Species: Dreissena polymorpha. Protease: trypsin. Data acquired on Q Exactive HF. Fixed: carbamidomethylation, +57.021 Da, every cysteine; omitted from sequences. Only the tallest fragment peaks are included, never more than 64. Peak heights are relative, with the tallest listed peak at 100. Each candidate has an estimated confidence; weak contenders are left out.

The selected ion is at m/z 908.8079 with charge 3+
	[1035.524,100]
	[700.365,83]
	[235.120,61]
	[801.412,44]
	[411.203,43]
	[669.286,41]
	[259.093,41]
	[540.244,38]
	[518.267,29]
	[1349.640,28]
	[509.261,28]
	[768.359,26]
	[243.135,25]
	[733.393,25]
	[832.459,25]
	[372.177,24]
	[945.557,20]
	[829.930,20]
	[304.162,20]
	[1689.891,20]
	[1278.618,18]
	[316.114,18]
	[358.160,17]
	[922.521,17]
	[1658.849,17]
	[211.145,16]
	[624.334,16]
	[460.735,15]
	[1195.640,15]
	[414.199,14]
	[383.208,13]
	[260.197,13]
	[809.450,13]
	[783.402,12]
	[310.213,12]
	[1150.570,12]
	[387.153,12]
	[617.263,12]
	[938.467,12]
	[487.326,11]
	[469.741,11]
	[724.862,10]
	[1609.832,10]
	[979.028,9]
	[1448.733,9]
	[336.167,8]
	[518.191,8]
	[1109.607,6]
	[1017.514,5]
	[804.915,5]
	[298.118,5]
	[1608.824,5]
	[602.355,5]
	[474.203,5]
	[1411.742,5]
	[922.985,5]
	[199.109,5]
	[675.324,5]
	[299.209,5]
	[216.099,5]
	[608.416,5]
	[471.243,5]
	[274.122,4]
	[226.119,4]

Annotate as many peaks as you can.
304.162 is y2; 700.365 is y6; 801.412 is y7; 469.741 is y8 2+; 1035.524 is y9; 518.267 is y9 2+; 1150.570 is y10; 1278.618 is y12; 1349.640 is y13; 675.324 is y13 2+; 1448.733 is y14; 724.862 is y14 2+; 1658.849 is y16; 829.930 is y16 2+; 979.028 is y19 2+; 298.118 is b2; 411.203 is b3; 540.244 is b4; 669.286 is b5; 768.359 is b6; 938.467 is b8; 1689.891 is b16; 783.402 is y7-H2O; 460.735 is y8-H2O 2+; 1017.514 is y9-H2O; 509.261 is y9-H2O 2+; 383.208 is a3; 199.109 is int. TP; 211.145 is int. PL; 235.120 is int. PH; 243.135 is int. IE; 259.093 is int. EE; 299.209 is int. LGK; 310.213 is int. PLV; 316.114 is int. GEE; 336.167 is int. PHT; 358.160 is int. EEV; 372.177 is int. IEE; 471.243 is int. IEEV

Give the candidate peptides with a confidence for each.
[Gln->pyro-Glu]-QWIEEVLGKPLVAGADPHTPLGEER
Confidence: confident, 99%
Alternatives: none

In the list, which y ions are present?
y2, y6, y7, y8, y9, y10, y12, y13, y14, y16 and y19.

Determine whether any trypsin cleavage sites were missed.
It has none.